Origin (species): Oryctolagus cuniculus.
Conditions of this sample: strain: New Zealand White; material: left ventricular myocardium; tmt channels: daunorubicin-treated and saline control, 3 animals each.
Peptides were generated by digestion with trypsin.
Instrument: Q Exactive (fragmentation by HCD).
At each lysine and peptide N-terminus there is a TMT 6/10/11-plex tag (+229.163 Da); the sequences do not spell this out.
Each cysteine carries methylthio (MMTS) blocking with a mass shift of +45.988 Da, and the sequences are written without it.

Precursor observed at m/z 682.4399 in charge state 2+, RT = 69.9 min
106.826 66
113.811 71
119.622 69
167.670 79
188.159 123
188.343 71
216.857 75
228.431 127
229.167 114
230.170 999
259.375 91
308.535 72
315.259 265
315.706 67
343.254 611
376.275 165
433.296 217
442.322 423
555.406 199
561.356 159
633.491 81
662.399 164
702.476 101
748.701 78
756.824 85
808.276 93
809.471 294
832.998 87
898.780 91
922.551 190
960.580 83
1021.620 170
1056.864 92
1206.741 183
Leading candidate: IVIFTQGK, probability 0.99
Theoretical neutral mass: 1362.8641 Da | Share of listed intensity explained: 68% | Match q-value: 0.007 | Species: Oryctolagus cuniculus | Order not fixed by the main ion series: none
Ions assigned:
| m/z | ion |
|---|---|
| 230.170 | cleaved tag |
| 315.259 | a1 |
| 343.254 | b1 |
| 376.275 | y1 |
| 433.296 | y2 |
| 442.322 | b2 |
| 555.406 | b3 |
| 561.356 | y3 |
| 662.399 | y4 |
| 702.476 | b4 |
| 809.471 | y5 |
| 922.551 | y6 |
| 1021.620 | y7 |